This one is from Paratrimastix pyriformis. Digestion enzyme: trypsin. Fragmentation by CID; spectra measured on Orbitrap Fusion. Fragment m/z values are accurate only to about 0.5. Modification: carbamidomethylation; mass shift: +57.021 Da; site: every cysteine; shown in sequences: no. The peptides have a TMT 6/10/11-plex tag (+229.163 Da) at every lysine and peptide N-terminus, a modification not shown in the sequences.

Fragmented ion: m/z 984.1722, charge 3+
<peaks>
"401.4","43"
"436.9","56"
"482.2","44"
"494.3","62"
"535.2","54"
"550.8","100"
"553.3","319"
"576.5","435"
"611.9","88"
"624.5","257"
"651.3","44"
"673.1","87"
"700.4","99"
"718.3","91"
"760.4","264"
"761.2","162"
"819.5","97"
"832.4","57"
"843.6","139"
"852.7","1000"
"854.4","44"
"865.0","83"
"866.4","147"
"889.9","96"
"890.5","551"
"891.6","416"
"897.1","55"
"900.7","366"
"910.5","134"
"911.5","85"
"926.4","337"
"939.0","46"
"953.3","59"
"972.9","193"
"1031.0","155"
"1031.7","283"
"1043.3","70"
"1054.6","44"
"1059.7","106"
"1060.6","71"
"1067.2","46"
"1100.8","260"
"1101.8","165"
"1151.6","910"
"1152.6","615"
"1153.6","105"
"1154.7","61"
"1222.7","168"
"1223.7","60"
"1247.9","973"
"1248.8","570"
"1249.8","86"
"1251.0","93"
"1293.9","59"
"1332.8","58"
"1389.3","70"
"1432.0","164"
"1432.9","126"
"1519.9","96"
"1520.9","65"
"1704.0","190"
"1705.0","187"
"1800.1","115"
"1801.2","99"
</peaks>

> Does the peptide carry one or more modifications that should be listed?
No, none to report.

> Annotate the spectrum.
651.3 (y5) | 866.4 (y7) | 1054.6 (y9) | 1151.6 (y10) | 576.5 (y10^2) | 1222.7 (y11) | 611.9 (y11^2) | 1293.9 (y12) | 1519.9 (y14) | 760.4 (y14^2) | 1704.0 (y16) | 852.7 (y16^2) | 926.4 (y17^2) | 1031.0 (y19^2) | 718.3 (b4) | 819.5 (b5) | 890.5 (b6) | 1100.8 (b8) | 1247.9 (b9) | 624.5 (b9^2) | 673.1 (b10^2) | 1432.0 (b11) | 865.0 (b14^2) | 1800.1 (b15) | 900.7 (b15^2) | 1043.3 (b18^2) | 1251.0 (b22^2) | 843.6 (y16-H2O^2) | 700.4 (b4-H2O) | 1101.8 (b8 isotope) | 1152.6 (y10 isotope) | 1223.7 (y11 isotope) | 1248.8 (b9 isotope) | 1432.9 (b11 isotope) | 1520.9 (y14 isotope) | 1705.0 (y16 isotope) | 1801.2 (b15 isotope)

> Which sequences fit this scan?
FNQVTAPLFPSPEAAPGMTNEAYLR
Certainty: confident
Other possibilities: none in contention

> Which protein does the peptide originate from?
Ribosomal protein L19 (PAPYR_10548, A0ABQ8U7J0), residues 930 to 954.

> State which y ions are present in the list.
y5, y7, y9, y10, y11, y12, y14, y16, y17 and y19.

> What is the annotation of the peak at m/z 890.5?
m/z 890.5 is labelled b6, which refers to the first 6 residues (FNQVTA), charge 1+.

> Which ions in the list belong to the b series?
b4, b5, b6, b8, b9, b10, b11, b14, b15, b18 and b22.